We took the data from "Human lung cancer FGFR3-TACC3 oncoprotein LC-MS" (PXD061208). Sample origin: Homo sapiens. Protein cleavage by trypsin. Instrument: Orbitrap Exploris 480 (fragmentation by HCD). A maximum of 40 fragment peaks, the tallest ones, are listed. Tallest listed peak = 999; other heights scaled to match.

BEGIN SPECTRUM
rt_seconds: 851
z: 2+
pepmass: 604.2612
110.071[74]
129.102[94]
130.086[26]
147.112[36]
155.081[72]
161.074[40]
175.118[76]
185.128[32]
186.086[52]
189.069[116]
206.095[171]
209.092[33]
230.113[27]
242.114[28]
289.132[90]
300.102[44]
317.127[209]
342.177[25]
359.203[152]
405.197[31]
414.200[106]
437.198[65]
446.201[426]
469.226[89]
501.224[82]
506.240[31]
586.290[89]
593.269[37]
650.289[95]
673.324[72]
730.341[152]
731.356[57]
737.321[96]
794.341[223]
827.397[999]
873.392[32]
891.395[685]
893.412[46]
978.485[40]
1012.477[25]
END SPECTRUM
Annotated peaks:
ion	m/z
y1	175.118
y3	359.203
y4	506.240
y5	593.269
y6	650.289
y7	737.321
y8	794.341
y9	891.395
y9^2	446.201
b2	189.069
b3	317.127
y3-NH3	342.177
y6-CH4SO	586.290
y7-CH4SO	673.324
y8-CH4SO	730.341
y9-CH4SO	827.397
y9-H2O	873.392
y9-CH4SO^2	414.200
y9-H2O^2	437.198
y10-H2O^2	501.224
y11-CH4SO	1012.477
b3-NH3	300.102
a2	161.074
a3	289.132
int. PG	155.081
int. GQ	186.086
int. PGS	242.114
Putative peptide: MGQPGSGSM[Oxidation]PSR
Certainty: 0.99
Modified residues: oxidation on M9
Chemical formula: C46H78N16O18S2
Monoisotopic mass: 1206.5121 Da
Cleavages seen: 9 of 11
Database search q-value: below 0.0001
Source protein: Ataxin-2 (ATXN2, Q99700)
Position in protein: 516-527
Observed mass: 1206.508 Da